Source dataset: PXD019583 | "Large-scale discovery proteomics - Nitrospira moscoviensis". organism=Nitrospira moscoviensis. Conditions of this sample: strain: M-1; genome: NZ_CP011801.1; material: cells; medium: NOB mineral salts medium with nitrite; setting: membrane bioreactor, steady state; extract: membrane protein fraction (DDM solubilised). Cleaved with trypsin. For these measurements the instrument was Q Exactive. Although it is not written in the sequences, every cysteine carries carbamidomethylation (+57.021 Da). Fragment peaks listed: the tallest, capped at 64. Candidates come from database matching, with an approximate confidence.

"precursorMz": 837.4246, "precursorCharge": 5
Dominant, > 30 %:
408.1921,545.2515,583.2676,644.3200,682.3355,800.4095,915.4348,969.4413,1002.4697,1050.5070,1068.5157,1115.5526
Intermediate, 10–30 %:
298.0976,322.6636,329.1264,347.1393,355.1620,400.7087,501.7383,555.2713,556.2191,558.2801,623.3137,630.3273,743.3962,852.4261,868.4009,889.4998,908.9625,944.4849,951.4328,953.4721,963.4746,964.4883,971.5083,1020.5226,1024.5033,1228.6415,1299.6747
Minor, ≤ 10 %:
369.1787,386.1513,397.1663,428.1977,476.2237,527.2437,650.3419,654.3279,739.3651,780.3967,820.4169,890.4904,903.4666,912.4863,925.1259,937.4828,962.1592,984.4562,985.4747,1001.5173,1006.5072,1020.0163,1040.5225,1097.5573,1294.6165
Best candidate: MNTVHVGETVPEQFKLDLKAEQEM[Oxidation]LALLSDGVVHCTK
Estimated probability: 99%
Modified residues: oxidation on M24; Calculated monoisotopic mass: 4182.0799 Da; Error: +1.6 ppm; Explained intensity: 79%; Backbone bonds with an ion: 19 of 36; Protein: Bacterioferritin (bfrB, A0A0K2G8K8); Protein positions: 74-110; Measured neutral mass: 4182.087 Da
Peak assignments:
m/z 298.0976: int HC
m/z 322.6636: y5 2+
m/z 329.1264: b3-H2O
m/z 347.1393: b3
m/z 355.1620: int PEQ
m/z 397.1663: int VHC
m/z 400.7087: y7 2+
m/z 408.1921: y3
m/z 428.1977: b4-H2O
m/z 476.2237: b9-H2O 2+
m/z 501.7383: y9 2+
m/z 527.2437: y4-H2O
m/z 545.2515: y4
m/z 555.2713: a5
m/z 558.2801: y10 2+
m/z 583.2676: b5
m/z 630.3273: int PEQFK
m/z 644.3200: y5
m/z 650.3419: y12 2+
m/z 682.3355: b6
m/z 780.3967: y14 2+
m/z 800.4095: y7
m/z 868.4009: b8
m/z 915.4348: y8
m/z 951.4328: b9-H2O
m/z 963.4746: b17 2+
m/z 969.4413: b9
m/z 984.4562: y9-H2O
m/z 1002.4697: y9
m/z 1020.0163: b18 2+
m/z 1020.5226: b18 2+ M+1
m/z 1040.5225: a10
m/z 1050.5070: b10-H2O
m/z 1068.5157: b10
m/z 1115.5526: y10
m/z 1228.6415: y11
m/z 1294.6165: b12
m/z 1299.6747: y12